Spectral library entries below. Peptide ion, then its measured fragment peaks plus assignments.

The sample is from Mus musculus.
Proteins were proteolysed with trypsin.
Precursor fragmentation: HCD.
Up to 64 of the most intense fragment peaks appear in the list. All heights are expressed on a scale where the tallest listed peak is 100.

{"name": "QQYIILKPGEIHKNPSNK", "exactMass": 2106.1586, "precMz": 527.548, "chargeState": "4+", "peak_list": [[101.071, 6, "a1+"], [102.055, 4, "immonium E"], [110.072, 19, "immonium H"], [120.081, 4], [128.082, 3], [129.066, 14], [129.102, 100, "y1-H2O+"], [130.086, 11, "y1-NH3+"], [136.076, 41, "immonium Y"], [141.102, 3], [146.092, 3], [147.113, 12, "y1+"], [155.081, 6, "internal PG"], [169.097, 4], [195.077, 4], [199.181, 12, "internal II-CO"], [211.119, 3], [212.103, 6, "internal NP"], [223.071, 3], [226.119, 5], [227.175, 6, "internal II"], [239.114, 11, "b2-H2O+"], [240.098, 13, "b2-NH3+"], [242.186, 8, "internal LK"], [249.160, 16, "internal YI-CO"], [257.124, 3, "b2+"], [261.156, 7, "y2+"], [266.161, 5, "internal HK"], [277.154, 8, "internal YI"], [284.124, 12, "internal PGE"], [348.187, 3, "y3+"], [358.139, 4], [369.213, 3], [372.224, 4], [375.166, 4], [397.208, 5, "internal PGEI"], [402.177, 11, "b3-H2O+"], [403.159, 9, "b3-NH3+"], [407.550, 3, "y11+++"], [412.722, 4, "y7++"], [444.245, 5], [445.240, 16, "y4+"], [471.223, 3], [484.947, 6], [487.266, 3], [506.273, 3], [515.260, 16, "b4-H2O+"], [521.975, 3], [534.267, 7, "internal PGEIH"], [559.283, 7, "y5+"], [562.296, 3, "y10++"], [601.817, 3, "y11-H2O++"], [602.314, 5, "y11-NH3++"], [610.822, 24, "y11++"], [628.345, 11, "b5-H2O+"], [662.362, 7, "internal PGEIHK"], [674.870, 6, "y12++"], [687.378, 8, "y6+"], [741.429, 3, "b6-H2O+"], [758.394, 6], [770.424, 3], [776.404, 3], [824.436, 5, "y7+"], [1220.639, 5, "y11+"]]}
Assignment confidence: firm, 99%

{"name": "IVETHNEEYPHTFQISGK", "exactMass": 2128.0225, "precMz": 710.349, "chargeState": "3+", "peak_list": [[101.071, 9, "immonium Q"], [102.055, 17, "immonium E"], [110.072, 78, "immonium H"], [120.081, 11, "immonium F"], [129.102, 54, "y1-H2O+"], [130.086, 22, "y1-NH3+"], [136.076, 42, "immonium Y"], [147.113, 34, "y1+"], [166.061, 5], [170.093, 8], [171.077, 9], [173.128, 13, "internal IS-CO"], [185.165, 100, "a2+"], [186.124, 10, "y2-H2O+"], [201.124, 11, "internal IS"], [204.135, 28, "y2+"], [207.124, 10, "internal PH-CO"], [213.087, 5], [213.160, 39, "b2+"], [216.098, 7, "internal NE-CO"], [229.119, 8, "internal VE"], [235.119, 26, "internal PH"], [239.114, 18, "internal TH"], [244.093, 13, "internal NE"], [252.109, 14, "internal HN"], [258.145, 14, "y5-NH3++"], [270.149, 5], [276.134, 7, "internal FQ"], [276.156, 10], [291.166, 46, "y3+"], [305.669, 12], [342.202, 7, "b3+"], [350.146, 9, "internal ETH-H2O"], [368.155, 7, "internal ETH"], [373.135, 9, "internal NEE"], [387.187, 5], [404.250, 16, "y4+"], [464.188, 8], [498.766, 8, "y9-H2O++"], [499.270, 8, "y9-H2O++ 13C"], [507.772, 10, "y9++"], [515.285, 6, "y5-NH3+"], [532.308, 8, "y5+"], [539.295, 16], [557.304, 12], [584.315, 7], [600.345, 28], [611.242, 11], [621.273, 8], [628.341, 67], [633.962, 9], [673.259, 8], [679.376, 15, "y6+"], [713.430, 19], [741.427, 23], [780.424, 19, "y7+"], [798.444, 11], [799.331, 12], [855.466, 9], [871.364, 17], [917.483, 12, "y8+"], [952.433, 12, "b8+"], [1008.429, 14], [1014.538, 20, "y9+"]]}
Assignment confidence: firm, 99%

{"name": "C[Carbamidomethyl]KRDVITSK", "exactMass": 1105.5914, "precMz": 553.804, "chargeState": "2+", "peak_list": [[101.108, 6, "immonium K"], [129.102, 100, "y1-H2O+"], [130.086, 54, "y1-NH3+"], [133.043, 6, "a1+"], [147.113, 67, "y1+"], [161.092, 5, "internal TS-CO"], [171.076, 4, "internal TS-H2O"], [171.113, 4], [189.087, 5, "internal TS"], [198.124, 6], [199.108, 8], [216.134, 30, "y2-H2O+"], [217.118, 5, "y2-NH3+"], [234.145, 76, "y2+"], [271.122, 4, "b2-H2O+"], [272.106, 4, "b2-NH3+"], [280.634, 9, "b4++"], [289.133, 4, "b2+"], [314.665, 6], [316.171, 12], [317.182, 5, "y3-H2O+"], [330.168, 9, "b5++"], [335.192, 43, "y3+"], [357.689, 4], [364.199, 4], [366.694, 5], [371.687, 4], [372.713, 49], [380.692, 5], [386.710, 7, "b6++"], [423.237, 12], [445.234, 8, "b3+"], [448.277, 5, "y4+"], [463.245, 5], [480.750, 4, "b8++"], [488.276, 7], [543.234, 7, "b4-NH3+"], [544.798, 12, "prec-H2O++"], [545.291, 8, "prec-NH3++"], [547.346, 5, "y5+"], [560.261, 37, "b4+"], [631.334, 28, "a5+"], [642.303, 6, "b5-NH3+"], [658.345, 7], [659.329, 36, "b5+"], [661.308, 4], [742.366, 5], [744.418, 50, "a6+"], [755.387, 5, "b6-NH3+"], [760.377, 7], [772.413, 43, "b6+"], [801.445, 6, "y7-NH3+"], [818.473, 4, "y7+"], [829.436, 12], [845.466, 22, "a7+"], [855.450, 40, "b7-H2O+"], [873.461, 16, "b7+"], [898.453, 4], [914.488, 7], [932.498, 12, "a8+"], [942.482, 12, "b8-H2O+"], [960.493, 10, "b8+"], [977.519, 5], [978.504, 12]]}
Assignment confidence: firm, 99%

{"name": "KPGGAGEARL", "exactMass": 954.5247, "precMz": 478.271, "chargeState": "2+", "peak_list": [[101.108, 8, "a1+"], [102.055, 8, "immonium E"], [110.072, 10], [111.092, 3], [112.087, 3, "immonium R-NH3"], [115.087, 3], [120.081, 3], [127.087, 5, "internal PG-CO"], [129.102, 56], [130.087, 22], [136.076, 18], [147.113, 19], [155.082, 10, "internal PG"], [165.139, 6], [208.145, 3, "b2-H2O+"], [209.129, 8, "b2-NH3+"], [211.119, 3], [212.103, 9, "internal PGG"], [226.155, 11, "b2+"], [240.134, 3], [246.156, 9], [248.139, 4], [255.145, 5], [258.145, 7], [265.166, 3, "b3-H2O+"], [269.125, 6], [271.177, 3, "y2-NH3+"], [283.140, 6, "internal PGGA"], [286.151, 5], [340.163, 3, "internal PGGAG"], [357.680, 11], [359.240, 23, "y3+"], [368.193, 3], [385.219, 4], [388.529, 4], [404.209, 4, "b9-NH3++"], [412.722, 6, "b9++"], [413.216, 3], [414.222, 26, "y9++"], [421.728, 14], [435.897, 3], [460.751, 4], [469.206, 4, "internal PGGAGE"], [469.265, 10, "prec-H2O++"], [469.759, 5, "prec-NH3++"], [488.262, 4], [516.260, 11], [545.305, 10, "y5+"], [560.279, 5], [597.300, 3, "b7+"], [616.342, 5, "y6+"], [617.301, 16], [651.329, 12], [673.363, 21, "y7+"], [679.322, 10], [696.343, 4], [697.328, 3], [713.357, 2, "y8-NH3+"], [714.354, 28], [730.385, 77, "y8+"], [780.372, 9], [808.365, 5], [810.413, 8, "y9-NH3+"], [827.438, 100, "y9+"]]}
Assignment confidence: firm, 99%